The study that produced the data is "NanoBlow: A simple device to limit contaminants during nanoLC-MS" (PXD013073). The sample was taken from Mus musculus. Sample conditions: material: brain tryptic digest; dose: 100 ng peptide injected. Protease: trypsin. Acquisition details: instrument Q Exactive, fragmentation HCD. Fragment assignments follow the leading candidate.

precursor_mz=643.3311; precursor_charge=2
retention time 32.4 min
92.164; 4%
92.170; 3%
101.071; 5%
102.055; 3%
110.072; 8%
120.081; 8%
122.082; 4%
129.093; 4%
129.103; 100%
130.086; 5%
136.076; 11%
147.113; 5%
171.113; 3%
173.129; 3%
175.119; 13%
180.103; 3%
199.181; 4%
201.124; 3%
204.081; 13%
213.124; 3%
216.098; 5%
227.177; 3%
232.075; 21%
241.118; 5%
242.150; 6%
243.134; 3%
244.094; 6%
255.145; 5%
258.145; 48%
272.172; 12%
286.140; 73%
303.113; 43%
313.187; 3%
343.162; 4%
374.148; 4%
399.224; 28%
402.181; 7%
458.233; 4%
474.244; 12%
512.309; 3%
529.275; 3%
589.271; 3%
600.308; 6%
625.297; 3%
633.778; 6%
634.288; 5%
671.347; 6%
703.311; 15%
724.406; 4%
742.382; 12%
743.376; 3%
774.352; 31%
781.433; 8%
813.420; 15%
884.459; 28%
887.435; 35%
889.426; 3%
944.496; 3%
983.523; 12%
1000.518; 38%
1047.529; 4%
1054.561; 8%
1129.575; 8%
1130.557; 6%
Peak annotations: 175.119 = y1 | 272.172 = y2 | 458.233 = y4 | 529.275 = y5 | 600.308 = y6 | 671.347 = y7 | 742.382 = y8 | 813.420 = y9 | 884.459 = y10 | 983.523 = y11 | 1054.561 = y12 | 232.075 = b2 | 303.113 = b3 | 402.181 = b4 | 255.145 = y2-NH3 | 204.081 = a2 | 242.150 = int. AAV | 313.187 = int. AAVA | 102.055 = Imm-E
Plausible peptides:
1) C(+57.02)AAVAAAAAAGEPR (prob. 0.90)
Molecular formula: C52H88N18O18S | Calculated mass: 1284.6245 Da | Matched intensity: 29% | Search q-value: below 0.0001 | Protein: Inositol-trisphosphate 3-kinase A (Itpka, Q8R071)